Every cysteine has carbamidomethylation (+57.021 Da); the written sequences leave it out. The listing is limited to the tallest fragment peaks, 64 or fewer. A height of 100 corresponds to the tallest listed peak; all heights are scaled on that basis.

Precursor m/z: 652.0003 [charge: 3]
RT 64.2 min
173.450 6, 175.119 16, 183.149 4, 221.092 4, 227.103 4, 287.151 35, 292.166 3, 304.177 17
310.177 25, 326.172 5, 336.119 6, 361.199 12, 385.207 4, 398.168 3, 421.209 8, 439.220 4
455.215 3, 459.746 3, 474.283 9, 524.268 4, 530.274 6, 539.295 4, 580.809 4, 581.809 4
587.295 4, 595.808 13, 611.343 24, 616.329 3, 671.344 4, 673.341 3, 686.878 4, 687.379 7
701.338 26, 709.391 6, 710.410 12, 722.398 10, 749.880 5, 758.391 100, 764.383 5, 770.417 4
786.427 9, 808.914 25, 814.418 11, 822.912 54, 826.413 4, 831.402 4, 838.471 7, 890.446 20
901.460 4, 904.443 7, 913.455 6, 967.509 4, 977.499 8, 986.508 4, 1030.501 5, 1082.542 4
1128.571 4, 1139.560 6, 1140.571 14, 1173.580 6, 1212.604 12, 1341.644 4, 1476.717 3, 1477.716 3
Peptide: FRPEGNIYGRPIDEYK
Estimated confidence: 99%
Mods: none
Formula: C89H132N24O26
Monoisotopic mass: 1952.9745 Da
Precursor error: +2.4 ppm
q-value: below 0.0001
Protein: Urocanate hydratase (hutU, D5RDU2)
Observed mass: 1952.979 Da
Order not fixed by the main ion series: F1-R2, P3-E4, Y8-R10, P11-D13
Assigned peaks: 221.092 [YG internal]; 227.103 [PE internal]; 287.151 [b2-NH3]; 292.166 [y2-H2O]; 304.177 [b2]; 310.177 [y2]; 326.172 [PID internal]; 398.168 [PEGN internal]; 421.209 [y3-H2O]; 439.220 [y3]; 455.215 [PIDE internal]; 530.274 [b4]; 587.295 [b5]; 595.808 [b10++]; 673.341 [a6]; 701.338 [b6]; 749.880 [b13-NH3++]; 758.391 [b13++]; 764.383 [y6]; 786.427 [a7]; 814.418 [b7]; 822.912 [b14++]; 904.443 [b15++]; 977.499 [precursor++]; 1140.571 [y9]; 1173.580 [b10-NH3]

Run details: In terms of species, the sample is from Fusobacterium nucleatum subsp. nucleatum ATCC 23726. Recorded for this sample: strain: ATCC 23726; material: cells; genome: NZ_CP028109.1. Protease for the digest: trypsin. How were the spectra acquired? On Orbitrap Fusion, using HCD.